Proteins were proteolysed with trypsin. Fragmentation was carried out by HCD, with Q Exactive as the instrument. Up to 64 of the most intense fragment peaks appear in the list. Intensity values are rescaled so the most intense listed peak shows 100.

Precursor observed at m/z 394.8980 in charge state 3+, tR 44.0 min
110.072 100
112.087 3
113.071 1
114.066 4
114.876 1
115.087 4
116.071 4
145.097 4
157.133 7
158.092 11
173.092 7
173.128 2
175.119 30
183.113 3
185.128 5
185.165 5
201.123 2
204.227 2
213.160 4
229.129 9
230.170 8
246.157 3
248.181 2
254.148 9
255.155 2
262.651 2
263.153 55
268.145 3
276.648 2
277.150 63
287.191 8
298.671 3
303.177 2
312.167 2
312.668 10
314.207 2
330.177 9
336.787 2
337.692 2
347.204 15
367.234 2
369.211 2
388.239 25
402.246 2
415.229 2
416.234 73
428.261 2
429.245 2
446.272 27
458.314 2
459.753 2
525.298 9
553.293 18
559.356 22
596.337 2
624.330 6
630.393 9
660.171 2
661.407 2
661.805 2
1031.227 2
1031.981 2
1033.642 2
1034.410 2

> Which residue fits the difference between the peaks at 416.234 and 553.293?
The spacing of 137.059 matches histidine (H), whose residue mass is 137.059.

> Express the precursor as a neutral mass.
First m/z − 1.00728, then × 3: 1181.672 Da.

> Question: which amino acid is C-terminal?
Residue: arginine (R).

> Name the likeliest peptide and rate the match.
(tmt)-GEHALVTAR
Confidence: 0.99
Alternative assignments: none found

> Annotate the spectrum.
110.072 [Imm-H], 112.087 [Imm-R-NH3], 145.097 [internal TA-CO], 157.133 [internal AL-CO], 158.092 [y(1)-NH3], 173.092 [internal TA], 173.128 [internal VT-CO], 175.119 [y(1)], 183.113 [internal VT-H2O], 185.128 [internal AL], 185.165 [internal LV-CO], 201.123 [internal VT], 213.160 [internal LV], 229.129 [y(2)-NH3], 230.170 [cleaved tag], 246.157 [y(2)], 268.145 [b(3)-H2O²⁺], 277.150 [b(3)²⁺], 287.191 [b(1)], 312.668 [b(4)²⁺], 314.207 [internal LVT], 330.177 [y(3)-NH3], 347.204 [y(3)], 369.211 [b(5)²⁺], 388.239 [a(2)], 416.234 [b(2)], 428.261 [y(4)-H2O], 429.245 [y(4)-NH3], 446.272 [y(4)], 525.298 [a(3)], 553.293 [b(3)], 559.356 [y(5)], 596.337 [a(4)], 624.330 [b(4)], 630.393 [y(6)]

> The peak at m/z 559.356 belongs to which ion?
You are looking at y(5) at m/z 559.356, which corresponds to the last 5 residues (LVTAR), charge 1+.

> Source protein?
Formin-1 (Fmn1, Q05860), residues 755 to 763.